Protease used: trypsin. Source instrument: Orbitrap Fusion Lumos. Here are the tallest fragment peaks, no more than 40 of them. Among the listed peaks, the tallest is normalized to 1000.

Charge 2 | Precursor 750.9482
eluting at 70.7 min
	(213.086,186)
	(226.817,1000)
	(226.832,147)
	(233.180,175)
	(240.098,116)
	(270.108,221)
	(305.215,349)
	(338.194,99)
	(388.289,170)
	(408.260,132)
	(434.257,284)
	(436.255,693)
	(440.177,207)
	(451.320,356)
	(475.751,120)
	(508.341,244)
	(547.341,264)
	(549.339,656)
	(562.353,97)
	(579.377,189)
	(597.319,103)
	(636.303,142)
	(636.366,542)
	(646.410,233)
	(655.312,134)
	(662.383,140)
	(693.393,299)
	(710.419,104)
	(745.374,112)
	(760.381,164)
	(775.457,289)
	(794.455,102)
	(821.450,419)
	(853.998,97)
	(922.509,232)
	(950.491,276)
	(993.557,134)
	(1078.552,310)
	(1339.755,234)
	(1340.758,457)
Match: (tmtpro)-ELVEFAGK(tmtpro)
Estimated probability: 0.99
Alternatives: none
PTMs: a TMTpro tag on the N-terminus and a TMTpro tag on K8
Chemical formula: C57[13C]14H115N11[15N]4O19
Explained intensity: 24%
Bonds covered: 7 of 7
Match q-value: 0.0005
Measured neutral mass: 1499.882 Da
Order not fixed by the main ion series: none
Assigned peaks: 305.215: tag ion | 434.257: b1 | 451.320: y1 | 508.341: y2 | 547.341: b2 | 562.353: y3-17 | 579.377: y3 | 646.410: b3 | 775.457: b4 | 993.557: b6